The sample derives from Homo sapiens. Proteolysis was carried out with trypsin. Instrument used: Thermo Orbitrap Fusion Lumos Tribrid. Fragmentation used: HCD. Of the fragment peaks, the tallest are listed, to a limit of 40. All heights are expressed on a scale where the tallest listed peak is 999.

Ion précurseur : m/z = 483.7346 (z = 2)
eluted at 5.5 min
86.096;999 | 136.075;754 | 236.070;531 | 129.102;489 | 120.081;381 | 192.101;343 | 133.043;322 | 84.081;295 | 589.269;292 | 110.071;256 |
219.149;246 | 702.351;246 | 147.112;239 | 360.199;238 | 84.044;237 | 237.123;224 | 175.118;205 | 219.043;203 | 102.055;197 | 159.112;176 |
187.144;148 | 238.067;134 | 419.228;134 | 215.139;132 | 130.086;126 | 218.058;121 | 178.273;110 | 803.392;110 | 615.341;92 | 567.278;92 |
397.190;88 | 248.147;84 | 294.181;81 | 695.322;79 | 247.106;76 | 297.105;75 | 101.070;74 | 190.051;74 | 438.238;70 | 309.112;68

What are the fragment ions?
175.118 → y1 +R
360.199 → y3 +NA
589.269 → y5 +ND
702.351 → y6 +L
803.392 → y7 +T
247.106 → b2-H2O
237.123 → a2
86.096 → imm. L/I
136.075 → imm. Y

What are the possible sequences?
YTLNDNAR
ID confidence: 99%